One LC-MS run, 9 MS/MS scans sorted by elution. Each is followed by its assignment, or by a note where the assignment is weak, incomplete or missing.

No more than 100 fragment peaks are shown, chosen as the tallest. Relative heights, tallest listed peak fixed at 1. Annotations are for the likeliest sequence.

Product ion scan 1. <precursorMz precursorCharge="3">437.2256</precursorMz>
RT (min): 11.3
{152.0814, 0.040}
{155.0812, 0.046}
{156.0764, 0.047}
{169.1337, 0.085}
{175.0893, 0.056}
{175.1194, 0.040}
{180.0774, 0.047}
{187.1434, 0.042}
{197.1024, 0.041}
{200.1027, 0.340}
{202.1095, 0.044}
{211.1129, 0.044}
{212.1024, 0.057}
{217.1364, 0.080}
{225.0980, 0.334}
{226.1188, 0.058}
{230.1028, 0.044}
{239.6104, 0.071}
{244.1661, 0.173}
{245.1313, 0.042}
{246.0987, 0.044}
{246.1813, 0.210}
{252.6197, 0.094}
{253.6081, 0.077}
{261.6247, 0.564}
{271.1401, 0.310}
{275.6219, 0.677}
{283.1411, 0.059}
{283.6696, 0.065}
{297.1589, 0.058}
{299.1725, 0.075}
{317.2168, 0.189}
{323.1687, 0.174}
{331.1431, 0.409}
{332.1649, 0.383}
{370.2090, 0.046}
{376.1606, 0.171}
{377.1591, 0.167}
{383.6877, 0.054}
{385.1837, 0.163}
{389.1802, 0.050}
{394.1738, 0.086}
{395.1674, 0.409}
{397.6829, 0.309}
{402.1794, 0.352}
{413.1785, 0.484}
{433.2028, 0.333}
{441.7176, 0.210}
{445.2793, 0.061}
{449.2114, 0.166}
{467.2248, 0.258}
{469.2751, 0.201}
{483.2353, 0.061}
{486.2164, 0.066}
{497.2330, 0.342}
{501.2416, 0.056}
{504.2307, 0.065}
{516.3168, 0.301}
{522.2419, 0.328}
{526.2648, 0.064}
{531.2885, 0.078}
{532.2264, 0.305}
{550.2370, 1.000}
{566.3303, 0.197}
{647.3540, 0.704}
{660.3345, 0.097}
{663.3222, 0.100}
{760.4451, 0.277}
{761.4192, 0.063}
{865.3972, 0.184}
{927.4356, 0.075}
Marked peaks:
- y2 +VK, 246.1813
- y3 +A, 317.2168
- y4 +Q, 445.2793
- y5 +A, 516.3168
- y6 +M, 647.3540
- y7 +I, 760.4451
- b2 +HS, 225.0980
- b4 +ST, 413.1785
- b5 +H, 550.2370
- b5++, 275.6219
- b6 +I, 663.3222
- b6++, 332.1649
- b7++ +M, 397.6829
- b8 +A, 865.3972
- b8++, 433.2028
- b9++ +Q, 497.2330
- b4-H2O, 395.1674
- b5-H2O, 532.2264
- a2, 197.1024
- a4, 385.1837
- a5, 522.2419
- internal AQ, 200.1027
- internal IM-CO, 217.1364
- internal IM, 245.1313
- internal AQA, 271.1401
- internal QAV, 299.1725
- internal MAQ, 331.1431
- internal AQAV, 370.2090
- internal MAQA, 402.1794
- internal THIM, 483.2353
Match: HSSTHIMAQAVK
Estimated probability: 99%
Also possible: none

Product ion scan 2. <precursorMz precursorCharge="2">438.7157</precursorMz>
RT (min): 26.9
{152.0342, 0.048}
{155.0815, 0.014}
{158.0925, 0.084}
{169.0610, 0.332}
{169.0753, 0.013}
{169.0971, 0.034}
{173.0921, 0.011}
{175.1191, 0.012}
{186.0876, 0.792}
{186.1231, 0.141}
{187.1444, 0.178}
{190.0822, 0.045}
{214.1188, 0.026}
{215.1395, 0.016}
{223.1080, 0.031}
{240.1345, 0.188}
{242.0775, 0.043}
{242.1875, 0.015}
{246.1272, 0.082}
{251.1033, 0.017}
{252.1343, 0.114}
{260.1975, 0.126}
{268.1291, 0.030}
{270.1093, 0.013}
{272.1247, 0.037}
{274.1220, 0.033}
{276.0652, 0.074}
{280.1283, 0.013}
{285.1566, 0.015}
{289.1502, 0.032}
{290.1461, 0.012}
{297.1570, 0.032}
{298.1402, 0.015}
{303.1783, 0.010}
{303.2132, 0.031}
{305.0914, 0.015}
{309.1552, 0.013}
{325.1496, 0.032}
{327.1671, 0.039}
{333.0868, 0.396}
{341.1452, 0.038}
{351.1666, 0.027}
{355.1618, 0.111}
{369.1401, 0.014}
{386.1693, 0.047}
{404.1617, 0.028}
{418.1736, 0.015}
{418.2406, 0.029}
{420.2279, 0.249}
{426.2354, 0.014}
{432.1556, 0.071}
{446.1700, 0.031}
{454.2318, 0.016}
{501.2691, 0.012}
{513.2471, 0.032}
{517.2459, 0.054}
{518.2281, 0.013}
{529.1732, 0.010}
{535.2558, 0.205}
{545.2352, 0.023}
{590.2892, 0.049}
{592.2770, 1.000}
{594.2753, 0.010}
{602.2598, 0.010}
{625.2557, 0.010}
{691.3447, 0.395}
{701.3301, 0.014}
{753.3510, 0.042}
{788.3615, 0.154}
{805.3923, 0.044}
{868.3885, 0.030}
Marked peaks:
- y2 +IK, 260.1975
- y3 +C[Carbamidomethyl], 420.2279
- y4 +D, 535.2558
- y4++, 268.1291
- y5 +G, 592.2770
- y6 +V, 691.3447
- y7 +N, 805.3923
- b2 +AN, 186.0876
- b3 +V, 285.1566
- y2-H2O, 242.1875
- y4-H2O, 517.2459
- y4-NH3, 518.2281
- y7-NH3, 788.3615
- b2-NH3, 169.0610
- b4-NH3, 325.1496
- a2, 158.0925
- internal NV-CO, 186.1231
- internal NV, 214.1188
- internal C[Carbamidomethyl]I-CO, 246.1272
- internal VGD, 272.1247
- internal C[Carbamidomethyl]I, 274.1220
- internal DC[Carbamidomethyl], 276.0652
- internal GDC[Carbamidomethyl], 333.0868
- internal NVGD, 386.1693
- internal VGDC[Carbamidomethyl], 432.1556
- internal GDC[Carbamidomethyl]I, 446.1700
Match: ANVGDC[Carbamidomethyl]IK
Estimated probability: 70%
Also possible: ANVGDC[Carbamidomethyl]LK 30%
I/L variants: identical fragment masses.

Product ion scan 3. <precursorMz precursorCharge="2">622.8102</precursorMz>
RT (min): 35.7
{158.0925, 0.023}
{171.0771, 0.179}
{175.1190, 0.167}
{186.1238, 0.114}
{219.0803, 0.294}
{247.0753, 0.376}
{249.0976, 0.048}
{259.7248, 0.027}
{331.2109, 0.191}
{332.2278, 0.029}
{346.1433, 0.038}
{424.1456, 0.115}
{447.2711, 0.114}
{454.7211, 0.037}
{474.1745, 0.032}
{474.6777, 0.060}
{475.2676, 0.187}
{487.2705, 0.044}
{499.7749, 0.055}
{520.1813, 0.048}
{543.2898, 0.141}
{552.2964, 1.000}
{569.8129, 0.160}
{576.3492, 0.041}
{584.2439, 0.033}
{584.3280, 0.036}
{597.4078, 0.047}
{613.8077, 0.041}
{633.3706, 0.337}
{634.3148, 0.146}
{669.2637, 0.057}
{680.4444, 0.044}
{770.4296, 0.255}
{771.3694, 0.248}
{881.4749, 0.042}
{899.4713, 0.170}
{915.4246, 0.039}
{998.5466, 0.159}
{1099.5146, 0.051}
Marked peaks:
- y3 +GKK, 332.2278
- y5 +PF, 576.3492
- y6 +G, 633.3706
- y7 +H, 770.4296
- y8 +E, 899.4713
- y9 +V, 998.5466
- y9++, 499.7749
- b2 +DM, 247.0753
- b3 +V, 346.1433
- b6 +EHG, 669.2637
- a2, 219.0803
- prec-H2O++, 613.8077
Match: DMVEHGPFGKK
Estimated probability: 99%
Also possible: none

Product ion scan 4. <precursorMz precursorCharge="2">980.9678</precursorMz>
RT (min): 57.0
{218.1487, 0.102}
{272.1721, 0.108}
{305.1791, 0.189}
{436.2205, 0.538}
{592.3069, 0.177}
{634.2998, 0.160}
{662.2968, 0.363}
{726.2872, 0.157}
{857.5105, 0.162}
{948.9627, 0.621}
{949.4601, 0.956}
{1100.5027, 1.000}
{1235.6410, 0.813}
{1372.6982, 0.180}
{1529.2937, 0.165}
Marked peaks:
- y2 +AK, 218.1487
- y3 +S, 305.1791
- y4 +M, 436.2205
- y6 +GV, 592.3069
- y12, 1235.6410
- y13 +H, 1372.6982
- b7, 726.2872
- b7-CH4SO, 662.2968
- prec-CH4SO++, 948.9627
- prec-CH4SO++ isotope, 949.4601
Match: AM[Oxidation]GGQQHPVLGNYGVMSAK
Estimated probability: 90%
Also possible: none

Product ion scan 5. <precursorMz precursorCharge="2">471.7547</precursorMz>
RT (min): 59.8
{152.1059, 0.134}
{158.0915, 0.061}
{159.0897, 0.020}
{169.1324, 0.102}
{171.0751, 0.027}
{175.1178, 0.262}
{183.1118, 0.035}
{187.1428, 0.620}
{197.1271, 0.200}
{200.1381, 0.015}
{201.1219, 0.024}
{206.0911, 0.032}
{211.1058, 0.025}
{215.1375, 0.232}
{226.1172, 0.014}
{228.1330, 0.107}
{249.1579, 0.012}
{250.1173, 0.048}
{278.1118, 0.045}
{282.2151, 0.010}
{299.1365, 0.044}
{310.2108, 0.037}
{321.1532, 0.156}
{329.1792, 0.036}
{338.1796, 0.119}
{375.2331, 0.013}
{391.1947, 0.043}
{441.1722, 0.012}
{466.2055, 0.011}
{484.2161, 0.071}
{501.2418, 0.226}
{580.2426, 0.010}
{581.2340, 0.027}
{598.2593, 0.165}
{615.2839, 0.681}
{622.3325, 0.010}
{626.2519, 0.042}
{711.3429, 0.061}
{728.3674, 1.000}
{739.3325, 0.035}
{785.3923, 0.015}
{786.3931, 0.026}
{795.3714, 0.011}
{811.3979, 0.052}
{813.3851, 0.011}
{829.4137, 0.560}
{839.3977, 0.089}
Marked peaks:
- y1 +R, 175.1178
- y2 +Y, 338.1796
- y3 +Y, 501.2418
- y4 +N, 615.2839
- y5 +L, 728.3674
- y6 +T, 829.4137
- b2 +LT, 215.1375
- y1-NH3, 158.0915
- y2-NH3, 321.1532
- y3-NH3, 484.2161
- y4-NH3, 598.2593
- y5-NH3, 711.3429
- y6-H2O, 811.3979
- b2-H2O, 197.1271
- b3-H2O, 310.2108
- a2, 187.1428
- internal LN-CO, 200.1381
- internal LN, 228.1330
- internal NY-CO, 250.1173
- internal NY, 278.1118
- internal TLN, 329.1792
- internal LNY, 391.1947
- internal NYY, 441.1722
Match: LTLNYYR
Estimated probability: 95%
Also possible: none

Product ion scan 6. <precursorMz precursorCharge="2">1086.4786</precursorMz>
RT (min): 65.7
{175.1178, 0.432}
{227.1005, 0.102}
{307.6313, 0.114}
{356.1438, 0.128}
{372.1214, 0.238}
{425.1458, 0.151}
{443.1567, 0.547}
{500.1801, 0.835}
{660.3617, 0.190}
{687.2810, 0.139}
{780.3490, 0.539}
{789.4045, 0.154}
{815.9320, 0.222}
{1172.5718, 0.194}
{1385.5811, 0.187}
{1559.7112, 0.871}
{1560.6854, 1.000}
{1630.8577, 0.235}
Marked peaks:
- y1 +R, 175.1178
- y5, 660.3617
- y6 +E, 789.4045
- y12, 1559.7112
- y12++, 780.3490
- b3 +[Gln->pyro-Glu]-QME, 372.1214
- b4 +A, 443.1567
- b5 +G, 500.1801
- b4-H2O, 425.1458
- internal PE, 227.1005
- internal PEE, 356.1438
Match: [Gln->pyro-Glu]-QMEAGLPEEYHDEKELDR
Estimated probability: 90%
Also possible: none

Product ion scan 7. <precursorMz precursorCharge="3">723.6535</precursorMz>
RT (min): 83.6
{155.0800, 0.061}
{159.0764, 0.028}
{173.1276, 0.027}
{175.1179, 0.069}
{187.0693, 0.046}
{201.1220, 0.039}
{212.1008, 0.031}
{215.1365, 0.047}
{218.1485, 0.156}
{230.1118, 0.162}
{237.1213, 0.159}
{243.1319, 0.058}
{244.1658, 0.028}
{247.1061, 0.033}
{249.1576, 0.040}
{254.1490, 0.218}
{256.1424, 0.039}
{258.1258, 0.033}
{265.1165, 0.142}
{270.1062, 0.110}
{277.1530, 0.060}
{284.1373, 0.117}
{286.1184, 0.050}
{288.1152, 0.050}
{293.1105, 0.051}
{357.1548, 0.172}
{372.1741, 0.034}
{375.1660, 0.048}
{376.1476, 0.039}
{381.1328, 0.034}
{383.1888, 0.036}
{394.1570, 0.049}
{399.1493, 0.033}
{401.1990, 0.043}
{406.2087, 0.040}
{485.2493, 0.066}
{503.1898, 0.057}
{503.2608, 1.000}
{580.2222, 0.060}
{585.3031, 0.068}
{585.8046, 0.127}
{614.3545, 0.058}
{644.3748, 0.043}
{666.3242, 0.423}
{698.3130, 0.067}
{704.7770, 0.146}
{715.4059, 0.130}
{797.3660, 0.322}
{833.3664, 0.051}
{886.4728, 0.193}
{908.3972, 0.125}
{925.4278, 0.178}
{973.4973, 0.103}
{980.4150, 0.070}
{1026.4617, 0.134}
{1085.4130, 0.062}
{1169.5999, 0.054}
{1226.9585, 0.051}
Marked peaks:
- y2 +AK, 218.1485
- y4 +GM, 406.2087
- y5 +P, 503.2608
- y6 +Y, 666.3242
- y7 +M, 797.3660
- y8 +Q, 925.4278
- y9 +T, 1026.4617
- b2 +SA, 159.0764
- b4 +IE, 401.1990
- b9, 980.4150
- y2-NH3, 201.1220
- y8-NH3, 908.3972
- b3-H2O, 254.1490
- b4-H2O, 383.1888
- b8-H2O, 833.3664
- a3, 244.1658
- internal PG, 155.0800
- internal EG, 187.0693
- internal TQ-H2O, 212.1008
- internal IE-CO, 215.1365
- internal TQ, 230.1118
- internal TY-CO, 237.1213
- internal IE, 243.1319
- internal TY-H2O, 247.1061
- internal TY, 265.1165
- internal GET-H2O, 270.1062
- internal PGM, 286.1184
- internal GET, 288.1152
- internal YE, 293.1105
- internal PGMA, 357.1548
- internal ETY-H2O, 376.1476
- internal ETY, 394.1570
Match: SAIEGETYEYTQMYPGMAK
Estimated probability: 98%
Also possible: none

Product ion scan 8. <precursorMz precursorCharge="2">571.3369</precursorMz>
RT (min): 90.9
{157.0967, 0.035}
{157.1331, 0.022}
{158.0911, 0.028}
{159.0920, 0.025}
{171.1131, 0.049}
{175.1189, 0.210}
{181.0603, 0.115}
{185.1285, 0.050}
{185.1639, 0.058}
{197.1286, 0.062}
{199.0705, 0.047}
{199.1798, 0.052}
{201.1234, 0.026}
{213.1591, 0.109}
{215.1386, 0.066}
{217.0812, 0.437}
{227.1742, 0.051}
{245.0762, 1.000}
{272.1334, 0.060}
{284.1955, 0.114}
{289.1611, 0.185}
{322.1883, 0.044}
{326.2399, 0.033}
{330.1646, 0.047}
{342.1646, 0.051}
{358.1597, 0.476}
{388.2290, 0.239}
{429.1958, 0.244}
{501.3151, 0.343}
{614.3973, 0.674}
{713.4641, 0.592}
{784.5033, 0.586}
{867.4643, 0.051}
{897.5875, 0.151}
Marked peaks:
- y1 +R, 175.1189
- y2 +N, 289.1611
- y3 +V, 388.2290
- y4 +L, 501.3151
- y5 +L, 614.3973
- y6 +V, 713.4641
- y7 +A, 784.5033
- y8 +L, 897.5875
- b2 +DE, 245.0762
- b3 +L, 358.1597
- b4 +A, 429.1958
- y1-NH3, 158.0911
- y2-NH3, 272.1334
- a2, 217.0812
- a3, 330.1646
- internal LA-CO, 157.1331
- internal AV, 171.1131
- internal LA, 185.1285
- internal VL-CO, 185.1639
- internal LL-CO, 199.1798
- internal VL, 213.1591
- internal LL, 227.1742
- internal LAV, 284.1955
Match: DELAVLLVNR
Estimated probability: 90%
Also possible: none

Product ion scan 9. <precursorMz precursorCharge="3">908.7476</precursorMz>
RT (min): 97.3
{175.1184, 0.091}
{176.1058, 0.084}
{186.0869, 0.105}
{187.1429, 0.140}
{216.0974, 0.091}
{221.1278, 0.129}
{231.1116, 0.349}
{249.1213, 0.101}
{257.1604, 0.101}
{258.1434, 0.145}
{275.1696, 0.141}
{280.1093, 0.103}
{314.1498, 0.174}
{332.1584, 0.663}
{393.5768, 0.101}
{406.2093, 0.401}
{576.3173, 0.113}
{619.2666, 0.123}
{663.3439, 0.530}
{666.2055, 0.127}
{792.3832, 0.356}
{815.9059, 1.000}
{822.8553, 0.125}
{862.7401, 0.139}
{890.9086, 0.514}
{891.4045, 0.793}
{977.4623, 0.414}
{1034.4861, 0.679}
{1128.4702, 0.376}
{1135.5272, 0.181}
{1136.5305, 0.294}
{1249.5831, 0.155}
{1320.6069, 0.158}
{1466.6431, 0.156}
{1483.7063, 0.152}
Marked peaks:
- y2 +QK, 275.1696
- y3 +M, 406.2093
- y5 +GL, 576.3173
- y6 +S, 663.3439
- y7 +E, 792.3832
- y9 +GQ, 977.4623
- y10 +G, 1034.4861
- y11 +T, 1135.5272
- y12 +N, 1249.5831
- y13 +A, 1320.6069
- y14 +Y, 1483.7063
- b2 +FT, 249.1213
- b9, 1128.4702
- y2-H2O, 257.1604
- y2-NH3, 258.1434
- y14-NH3, 1466.6431
- b2-H2O, 231.1116
- b3-H2O, 332.1584
- a2, 221.1278
- internal AN, 186.0869
- internal NT, 216.0974
Match: FTTIC[Carbamidomethyl]FDNELYANTGGQESGLMQK
Estimated probability: 99%
Also possible: none

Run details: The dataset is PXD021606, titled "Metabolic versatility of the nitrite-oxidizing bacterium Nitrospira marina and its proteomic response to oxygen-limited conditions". Organism(s): Nitrospira marina Nb-295. Nitrospira marina Nb-295 genome was analysed and its physiology tested; the proteome was compared between cultures grown at atmospheric O2 (~200 µM) and O2-limiting conditions (~5.6 µM). Cells were harvested in exponential growth from replicate cultures of each treatment and analysed by shotgun proteomics with spectral counting. Filtered fixed cells lysed in SDS buffer; tube-gel trypsin digestion with reduction/alkylation; nanoLC C18 160 min gradient on Q Exactive Orbitrap, data-dependent top 15 MS/MS, m/z 380-1580. The sample: strain: Nb-295; material: cells. Digestion: trypsin. Which instrument? Q Exactive.